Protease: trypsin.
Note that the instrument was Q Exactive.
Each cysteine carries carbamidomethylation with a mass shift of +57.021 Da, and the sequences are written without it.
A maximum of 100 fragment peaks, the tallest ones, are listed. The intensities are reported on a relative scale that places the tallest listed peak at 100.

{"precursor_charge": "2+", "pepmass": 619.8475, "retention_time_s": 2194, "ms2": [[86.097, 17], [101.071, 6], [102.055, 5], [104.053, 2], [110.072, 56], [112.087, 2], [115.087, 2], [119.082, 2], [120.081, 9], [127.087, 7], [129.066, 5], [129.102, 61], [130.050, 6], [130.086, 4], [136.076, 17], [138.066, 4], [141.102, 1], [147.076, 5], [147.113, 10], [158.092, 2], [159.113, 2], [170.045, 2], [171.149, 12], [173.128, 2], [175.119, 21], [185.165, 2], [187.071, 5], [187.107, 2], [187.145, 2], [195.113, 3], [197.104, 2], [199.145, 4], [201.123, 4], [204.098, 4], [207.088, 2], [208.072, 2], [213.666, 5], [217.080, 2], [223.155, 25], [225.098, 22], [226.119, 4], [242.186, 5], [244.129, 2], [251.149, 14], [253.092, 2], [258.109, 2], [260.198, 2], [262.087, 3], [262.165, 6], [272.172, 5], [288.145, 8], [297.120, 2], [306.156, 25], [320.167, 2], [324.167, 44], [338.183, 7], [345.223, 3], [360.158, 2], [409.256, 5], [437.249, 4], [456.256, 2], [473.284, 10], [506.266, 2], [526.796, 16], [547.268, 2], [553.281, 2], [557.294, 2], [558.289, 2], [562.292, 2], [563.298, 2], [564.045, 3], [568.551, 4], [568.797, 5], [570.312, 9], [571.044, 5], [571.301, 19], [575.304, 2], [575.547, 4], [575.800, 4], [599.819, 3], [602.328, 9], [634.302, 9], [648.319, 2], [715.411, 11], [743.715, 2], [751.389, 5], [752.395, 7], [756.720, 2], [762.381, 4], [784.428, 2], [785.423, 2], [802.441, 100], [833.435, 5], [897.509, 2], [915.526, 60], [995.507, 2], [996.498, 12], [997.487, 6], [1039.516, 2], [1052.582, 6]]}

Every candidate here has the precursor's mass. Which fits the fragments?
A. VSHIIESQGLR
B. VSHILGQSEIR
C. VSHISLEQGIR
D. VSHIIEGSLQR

VSHISLEQGIR (C). Matched b and y ions per candidate: 11 for A, 9 for B, 13 for C and 9 for D.

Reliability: confident, 99%
Annotation: 86.097 (Imm-L/I); 101.071 (Imm-Q); 102.055 (Imm-E); 110.072 (Imm-H); 112.087 (Imm-R-NH3); 158.092 (y1-NH3); 159.113 (a2); 173.128 (internal-IS-CO); 175.119 (y1); 187.107 (b2); 197.104 (internal-SH-CO); 201.123 (internal-IS); 207.088 (internal-SH-H2O); 223.155 (internal-HI-CO); 225.098 (internal-SH); 251.149 (internal-HI); 258.109 (internal-EQ); 306.156 (b3-H2O); 324.167 (b3); 338.183 (internal-SHI); 345.223 (y3); 409.256 (a4); 437.249 (b4); 456.256 (y4-NH3); 473.284 (y4); 506.266 (b5-H2O); 526.796 (y9++); 570.312 (y10++); 602.328 (y5); 715.411 (y6); 784.428 (y7-H2O); 785.423 (y7-NH3); 802.441 (y7); 897.509 (y8-H2O); 915.526 (y8); 1052.582 (y9)